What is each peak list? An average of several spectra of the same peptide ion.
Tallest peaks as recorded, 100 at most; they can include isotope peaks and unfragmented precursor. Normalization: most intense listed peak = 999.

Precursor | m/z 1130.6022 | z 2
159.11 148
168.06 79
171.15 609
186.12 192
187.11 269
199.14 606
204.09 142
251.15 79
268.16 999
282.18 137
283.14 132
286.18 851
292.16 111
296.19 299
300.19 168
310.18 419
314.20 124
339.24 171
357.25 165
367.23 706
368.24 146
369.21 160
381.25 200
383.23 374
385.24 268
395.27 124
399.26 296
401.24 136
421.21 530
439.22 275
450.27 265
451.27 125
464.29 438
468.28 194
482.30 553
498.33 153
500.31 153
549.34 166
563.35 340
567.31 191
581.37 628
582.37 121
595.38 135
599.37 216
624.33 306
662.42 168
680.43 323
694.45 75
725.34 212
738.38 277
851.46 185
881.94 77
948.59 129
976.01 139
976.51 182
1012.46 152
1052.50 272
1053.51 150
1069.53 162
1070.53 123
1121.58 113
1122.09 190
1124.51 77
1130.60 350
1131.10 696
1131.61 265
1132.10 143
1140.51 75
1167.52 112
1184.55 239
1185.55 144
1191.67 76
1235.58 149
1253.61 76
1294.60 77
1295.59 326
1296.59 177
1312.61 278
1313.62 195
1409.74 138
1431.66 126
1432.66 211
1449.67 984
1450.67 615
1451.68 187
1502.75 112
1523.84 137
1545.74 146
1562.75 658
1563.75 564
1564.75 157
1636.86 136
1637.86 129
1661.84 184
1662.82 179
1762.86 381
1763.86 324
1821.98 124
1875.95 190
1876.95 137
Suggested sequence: VVSVLTVLH[+15.9949]QDW[+15.9949]LNGKEYK, probability 99%
Modifications: oxidation on H9 and oxidation on W12
Formula: C103H162N26O31
Calculated monoisotopic mass: 2259.1899 Da
Matched peaks: {"268.16": "b3-H2O", "1449.67": "y11", "286.18": "b3", "367.23": "b4-H2O", "1131.10": "parent 2+ isotope", "1562.75": "y12", "581.37": "b6-H2O", "1450.67": "y11 isotope", "171.15": "a2", "199.14": "b2", "1563.75": "y12 isotope", "421.21": "y3-H2O", "310.18": "y2", "1762.86": "y14", "1130.60": "parent 2+", "1763.86": "y14 isotope", "680.43": "b7-H2O", "624.33": "y5", "296.19": "VLT-H2O internal", "399.26": "VSVL internal", "738.38": "y6", "439.22": "y3", "187.11": "VS internal", "385.24": "b4", "1131.61": "parent 2+ 2nd isotope", "599.37": "b6", "725.34": "y11 2+", "1432.66": "y11-NH3", "186.12": "GK internal", "567.31": "y4", "1875.95": "y15", "1122.09": "parent-NH3 2+", "1451.68": "y11 2nd isotope", "851.46": "y7", "1661.84": "y13", "976.51": "b17 2+ isotope", "1662.82": "y13 isotope", "300.19": "SVL internal", "357.25": "a4", "1564.75": "y12 2nd isotope", "498.33": "b5", "159.11": "VS-CO internal", "1545.74": "y12-NH3", "368.24": "b4-H2O isotope", "1132.10": "parent 2+ 3rd isotope", "976.01": "b17 2+", "1409.74": "b12", "1876.95": "y15 isotope", "282.18": "SVL-H2O internal", "401.24": "SVLT internal", "1636.86": "b14", "1637.86": "b14 isotope", "1431.66": "y11-H2O", "314.20": "VLT internal", "1821.98": "b16", "582.37": "b6-H2O isotope", "1121.58": "parent-H2O 2+", "292.16": "y2-H2O", "881.94": "y14 2+"}

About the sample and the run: Fragmentation: HCD.